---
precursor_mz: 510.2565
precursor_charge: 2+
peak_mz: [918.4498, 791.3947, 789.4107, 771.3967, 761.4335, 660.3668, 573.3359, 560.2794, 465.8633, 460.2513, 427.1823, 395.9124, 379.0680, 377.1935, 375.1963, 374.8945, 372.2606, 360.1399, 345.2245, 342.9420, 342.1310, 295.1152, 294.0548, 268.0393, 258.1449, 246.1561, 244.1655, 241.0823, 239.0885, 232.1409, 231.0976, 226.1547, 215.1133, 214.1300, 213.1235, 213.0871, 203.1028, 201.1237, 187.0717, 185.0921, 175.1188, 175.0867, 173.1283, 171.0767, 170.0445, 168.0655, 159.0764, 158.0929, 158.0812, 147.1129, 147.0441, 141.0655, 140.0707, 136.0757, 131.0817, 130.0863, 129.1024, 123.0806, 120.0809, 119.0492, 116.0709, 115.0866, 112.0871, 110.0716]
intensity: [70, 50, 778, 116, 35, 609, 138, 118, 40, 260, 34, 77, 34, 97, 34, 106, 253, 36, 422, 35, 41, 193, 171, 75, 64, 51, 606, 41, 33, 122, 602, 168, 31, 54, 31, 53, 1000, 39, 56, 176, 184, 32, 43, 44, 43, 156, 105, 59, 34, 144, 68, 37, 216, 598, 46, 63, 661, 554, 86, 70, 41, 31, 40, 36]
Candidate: TEESLDLGR (99%)
Mods: none; Elemental formula: C41H70N12O18; Calculated monoisotopic mass: 1018.4931 Da; Precursor error: +5.2 ppm; Bond coverage: 8 of 8; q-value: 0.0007
Assigned peaks: 175.1188 (y1+); 232.1409 (y2+); 345.2245 (y3+); 460.2513 (y4+); 573.3359 (y5+); 660.3668 (y6+); 789.4107 (y7+); 918.4498 (y8+); 231.0976 (b2+); 360.1399 (b3+); 158.0929 (y1-NH3+); 214.1300 (y2-H2O+); 215.1133 (y2-NH3+); 771.3967 (y7-H2O+); 213.0871 (b2-H2O+); 342.1310 (b3-H2O+); 203.1028 (a2+); 173.1283 (int(SL-CO)); 201.1237 (int(SL)); 112.0871 (R-NH3 immonium)

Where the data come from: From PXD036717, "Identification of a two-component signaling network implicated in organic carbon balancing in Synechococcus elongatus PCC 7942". The sample analysed here came from Synechococcus elongatus PCC 7942 = FACHB-805. Sample conditions: strain: PCC 7942; material: cells; genotype: sucrose export strain (CscB-SPS); extract: streptavidin-enriched biotinylated proteins; comparison: ManS-APEX2 bait versus parent strain without fusion. Proteins were digested with trypsin. Instrument: Q Exactive. Fragment peaks have been charge-reduced to 1+ wherever their charge could be determined.